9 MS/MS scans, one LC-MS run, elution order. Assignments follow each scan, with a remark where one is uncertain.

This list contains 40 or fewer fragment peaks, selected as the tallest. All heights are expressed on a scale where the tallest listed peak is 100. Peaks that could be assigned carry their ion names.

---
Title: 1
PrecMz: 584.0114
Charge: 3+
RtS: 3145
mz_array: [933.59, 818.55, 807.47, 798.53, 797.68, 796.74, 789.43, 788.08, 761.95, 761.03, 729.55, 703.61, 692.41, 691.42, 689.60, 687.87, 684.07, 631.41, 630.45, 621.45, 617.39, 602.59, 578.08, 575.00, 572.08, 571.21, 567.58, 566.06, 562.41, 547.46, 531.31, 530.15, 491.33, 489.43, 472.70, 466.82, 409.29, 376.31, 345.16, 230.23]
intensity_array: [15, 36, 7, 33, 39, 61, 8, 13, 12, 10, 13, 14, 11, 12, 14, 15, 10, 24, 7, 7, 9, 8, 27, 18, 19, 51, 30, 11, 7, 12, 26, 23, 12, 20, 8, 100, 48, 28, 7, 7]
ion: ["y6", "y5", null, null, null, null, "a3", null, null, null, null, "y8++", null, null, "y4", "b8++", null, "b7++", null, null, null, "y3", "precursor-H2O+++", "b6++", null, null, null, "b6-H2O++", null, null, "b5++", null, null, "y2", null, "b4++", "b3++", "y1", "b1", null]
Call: [+229.1629]-DK[+229.1629]DDESLIK[+229.1629] - 99%
Calculated mass: 1749.0129 Da; Mass error: -0.3 ppm; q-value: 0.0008; Protein: Rho GDP-dissociation inhibitor 2 (ARHGDIB, P52566); Species: Homo sapiens

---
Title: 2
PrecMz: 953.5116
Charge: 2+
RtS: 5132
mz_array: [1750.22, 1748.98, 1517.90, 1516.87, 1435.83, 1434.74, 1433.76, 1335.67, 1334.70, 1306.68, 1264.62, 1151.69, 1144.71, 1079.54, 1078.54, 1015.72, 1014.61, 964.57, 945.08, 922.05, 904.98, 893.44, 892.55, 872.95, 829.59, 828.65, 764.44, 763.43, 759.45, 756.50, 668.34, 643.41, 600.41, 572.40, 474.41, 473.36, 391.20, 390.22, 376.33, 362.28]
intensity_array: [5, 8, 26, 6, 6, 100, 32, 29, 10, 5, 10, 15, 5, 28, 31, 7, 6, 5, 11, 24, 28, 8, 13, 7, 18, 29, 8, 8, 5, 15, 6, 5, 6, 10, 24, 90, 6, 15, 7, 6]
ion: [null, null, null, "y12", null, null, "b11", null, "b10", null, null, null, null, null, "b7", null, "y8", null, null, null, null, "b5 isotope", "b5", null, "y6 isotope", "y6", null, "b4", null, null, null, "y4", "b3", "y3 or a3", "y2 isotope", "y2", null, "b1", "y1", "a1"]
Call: [+229.1629]-C[+57.0215]PLYEAN[+0.9840]GQAVPK[+229.1629] - 90%
Calculated mass: 1905.0072 Da; Mass error: +0.8 ppm; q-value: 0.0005; Protein: Lysine-specific histone demethylase 1A (KDM1A, O60341); Species: Homo sapiens

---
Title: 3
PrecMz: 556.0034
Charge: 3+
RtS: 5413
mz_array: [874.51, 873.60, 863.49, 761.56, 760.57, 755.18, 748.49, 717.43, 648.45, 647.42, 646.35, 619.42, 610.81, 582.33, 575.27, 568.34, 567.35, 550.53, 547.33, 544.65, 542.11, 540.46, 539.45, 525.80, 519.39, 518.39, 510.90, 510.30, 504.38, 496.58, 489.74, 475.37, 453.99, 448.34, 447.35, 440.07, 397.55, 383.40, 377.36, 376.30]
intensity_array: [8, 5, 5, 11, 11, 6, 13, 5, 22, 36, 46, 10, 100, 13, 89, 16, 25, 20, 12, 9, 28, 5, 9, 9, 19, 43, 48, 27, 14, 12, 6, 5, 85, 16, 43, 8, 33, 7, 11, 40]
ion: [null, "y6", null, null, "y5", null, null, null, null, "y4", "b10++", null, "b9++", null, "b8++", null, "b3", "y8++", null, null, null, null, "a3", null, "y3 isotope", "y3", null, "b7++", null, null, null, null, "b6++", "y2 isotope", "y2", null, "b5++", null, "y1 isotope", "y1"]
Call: [+229.1629]-SLHPELLEAAK[+229.1629] - 99%
Calculated mass: 1664.9867 Da; Mass error: +1.0 ppm; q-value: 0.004; Protein: Rho GTPase-activating protein 5 (ARHGAP5, Q13017); Species: Homo sapiens

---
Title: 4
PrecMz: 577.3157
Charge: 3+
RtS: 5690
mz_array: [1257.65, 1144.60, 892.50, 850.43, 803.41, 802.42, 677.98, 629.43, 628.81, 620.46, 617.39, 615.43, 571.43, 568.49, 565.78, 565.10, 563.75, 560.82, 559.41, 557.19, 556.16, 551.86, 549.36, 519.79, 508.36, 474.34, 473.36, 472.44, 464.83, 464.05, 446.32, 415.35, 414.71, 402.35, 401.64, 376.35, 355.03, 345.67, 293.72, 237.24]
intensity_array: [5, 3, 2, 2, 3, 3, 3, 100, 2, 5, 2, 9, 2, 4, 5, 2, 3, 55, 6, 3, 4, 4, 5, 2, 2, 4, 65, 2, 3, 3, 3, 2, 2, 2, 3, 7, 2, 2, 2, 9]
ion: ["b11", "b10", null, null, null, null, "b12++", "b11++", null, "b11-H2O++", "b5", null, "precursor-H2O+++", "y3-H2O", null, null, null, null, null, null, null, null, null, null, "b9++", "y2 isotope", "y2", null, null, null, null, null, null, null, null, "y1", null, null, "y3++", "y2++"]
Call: FRLEAPDADELPK[+229.1629] - 99%
Calculated mass: 1728.9249 Da; Mass error: +0.2 ppm; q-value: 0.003; Protein: Aconitate hydratase, mitochondrial (ACO2, Q99798); Species: Homo sapiens

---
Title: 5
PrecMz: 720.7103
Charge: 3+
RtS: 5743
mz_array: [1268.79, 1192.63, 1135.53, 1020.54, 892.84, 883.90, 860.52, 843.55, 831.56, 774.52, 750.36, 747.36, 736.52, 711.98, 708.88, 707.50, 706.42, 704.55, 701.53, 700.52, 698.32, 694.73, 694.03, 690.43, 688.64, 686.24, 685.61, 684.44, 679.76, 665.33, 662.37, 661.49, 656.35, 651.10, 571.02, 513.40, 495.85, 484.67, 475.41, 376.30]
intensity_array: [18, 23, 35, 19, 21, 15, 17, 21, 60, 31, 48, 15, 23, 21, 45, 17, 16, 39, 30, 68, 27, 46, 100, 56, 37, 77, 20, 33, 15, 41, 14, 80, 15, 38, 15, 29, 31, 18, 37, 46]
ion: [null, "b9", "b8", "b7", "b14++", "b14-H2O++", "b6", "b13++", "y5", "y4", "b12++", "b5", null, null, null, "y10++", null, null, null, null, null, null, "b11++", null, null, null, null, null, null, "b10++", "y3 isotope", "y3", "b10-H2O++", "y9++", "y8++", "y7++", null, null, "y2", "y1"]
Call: [+229.1629]-TTGEELC[+57.0215]N[+0.9840]GHGLWVK[+229.1629] - 99%
Calculated mass: 2159.1087 Da; Mass error: +0.2 ppm; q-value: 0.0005; Protein: E3 ubiquitin-protein ligase HECTD3 (HECTD3, Q5T447); Species: Homo sapiens

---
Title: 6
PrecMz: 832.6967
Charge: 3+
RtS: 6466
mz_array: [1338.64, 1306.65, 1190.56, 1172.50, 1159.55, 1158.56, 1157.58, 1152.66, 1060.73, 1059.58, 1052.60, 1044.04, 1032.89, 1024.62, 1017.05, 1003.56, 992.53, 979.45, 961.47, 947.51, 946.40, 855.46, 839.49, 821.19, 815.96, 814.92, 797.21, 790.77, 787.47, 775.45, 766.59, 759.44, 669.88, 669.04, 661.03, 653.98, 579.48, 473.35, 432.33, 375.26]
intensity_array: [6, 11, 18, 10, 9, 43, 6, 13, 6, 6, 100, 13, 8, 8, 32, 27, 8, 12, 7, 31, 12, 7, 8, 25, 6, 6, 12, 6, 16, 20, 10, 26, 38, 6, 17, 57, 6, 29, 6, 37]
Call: unidentified

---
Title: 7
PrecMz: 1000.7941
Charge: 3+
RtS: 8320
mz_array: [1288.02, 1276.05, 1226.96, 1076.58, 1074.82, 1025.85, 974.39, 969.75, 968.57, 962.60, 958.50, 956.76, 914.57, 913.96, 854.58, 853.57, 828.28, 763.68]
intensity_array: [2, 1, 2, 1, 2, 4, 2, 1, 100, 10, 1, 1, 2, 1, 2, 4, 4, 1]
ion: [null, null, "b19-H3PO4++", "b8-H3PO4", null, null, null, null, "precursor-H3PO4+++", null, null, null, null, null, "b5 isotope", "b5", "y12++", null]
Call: [+229.1629]-VTFFEPGS[+79.9663]GDENGTSNK[+229.1629]EDEFR - 80%; anything else - 20%

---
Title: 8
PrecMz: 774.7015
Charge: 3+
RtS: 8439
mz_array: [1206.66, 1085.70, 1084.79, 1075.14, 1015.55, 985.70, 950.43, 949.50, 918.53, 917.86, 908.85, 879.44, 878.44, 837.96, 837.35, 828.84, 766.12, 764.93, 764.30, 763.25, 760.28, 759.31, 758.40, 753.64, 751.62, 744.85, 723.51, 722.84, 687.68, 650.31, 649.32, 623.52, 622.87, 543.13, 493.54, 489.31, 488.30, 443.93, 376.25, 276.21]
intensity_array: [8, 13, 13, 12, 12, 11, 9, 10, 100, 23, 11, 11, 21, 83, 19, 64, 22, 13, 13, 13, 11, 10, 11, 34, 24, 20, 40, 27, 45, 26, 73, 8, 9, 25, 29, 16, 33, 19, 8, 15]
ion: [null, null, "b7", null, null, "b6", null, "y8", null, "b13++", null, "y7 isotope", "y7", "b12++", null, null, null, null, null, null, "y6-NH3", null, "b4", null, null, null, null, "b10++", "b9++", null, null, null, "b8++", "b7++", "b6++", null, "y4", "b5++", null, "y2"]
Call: [+229.1629]-HFIMQVVC[+57.0215]EATQ[+0.9840]C[+57.0215]PDTR - 75%; anything else - 25%

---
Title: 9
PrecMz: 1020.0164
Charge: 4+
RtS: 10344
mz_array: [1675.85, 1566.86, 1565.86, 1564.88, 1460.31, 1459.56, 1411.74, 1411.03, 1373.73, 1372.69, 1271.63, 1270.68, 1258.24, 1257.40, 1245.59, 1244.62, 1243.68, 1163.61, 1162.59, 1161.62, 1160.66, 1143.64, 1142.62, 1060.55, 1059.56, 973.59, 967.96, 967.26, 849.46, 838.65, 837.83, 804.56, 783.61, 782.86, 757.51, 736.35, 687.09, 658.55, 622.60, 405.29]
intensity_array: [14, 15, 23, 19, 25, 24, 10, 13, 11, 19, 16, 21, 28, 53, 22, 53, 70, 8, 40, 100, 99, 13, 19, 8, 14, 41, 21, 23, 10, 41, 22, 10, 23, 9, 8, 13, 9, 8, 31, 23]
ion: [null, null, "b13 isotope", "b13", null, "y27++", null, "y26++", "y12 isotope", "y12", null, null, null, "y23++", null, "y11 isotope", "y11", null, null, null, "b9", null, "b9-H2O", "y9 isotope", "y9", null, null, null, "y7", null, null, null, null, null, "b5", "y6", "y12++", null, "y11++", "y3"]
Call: [+229.1629]-ALDEVTSSQPPPLPPPPPPAQETQ[+0.9840]EPSPILDSEETR - 30%; [+229.1629]-ALDEVTSSQPPPLPPPPPPAQ[+0.9840]ETQEPSPILDSEETR - 30%; [+229.1629]-ALDEVTSSQ[+0.9840]PPPLPPPPPPAQETQEPSPILDSEETR - 10%; [+229.1629]-ALDEVTSSQPPPLPPPPPPAQETQEPSPILDSEETR picked at isotope +1 - 5%; anything else - 25%

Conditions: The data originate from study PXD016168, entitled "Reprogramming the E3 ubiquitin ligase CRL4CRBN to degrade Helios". organism=Homo sapiens. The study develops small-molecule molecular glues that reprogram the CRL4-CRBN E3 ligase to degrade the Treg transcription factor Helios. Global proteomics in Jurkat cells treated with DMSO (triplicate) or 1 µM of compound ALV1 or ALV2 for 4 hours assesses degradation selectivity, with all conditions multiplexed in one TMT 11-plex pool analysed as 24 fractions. Sample conditions: run type: fraction series; strain: Jurkat; material: cells; health: T-cell acute lymphoblastic leukemia cell line; time: 4 hours; tmt channels: vehicle (DMSO) x3, ALV1 1 µM, ALV2 1 µM; fraction: 24. The proteins underwent trypsin digestion. Acquisition details: instrument Orbitrap Fusion Lumos, fragmentation CID. Low-resolution MS/MS; allow 0.5 m/z on fragment masses.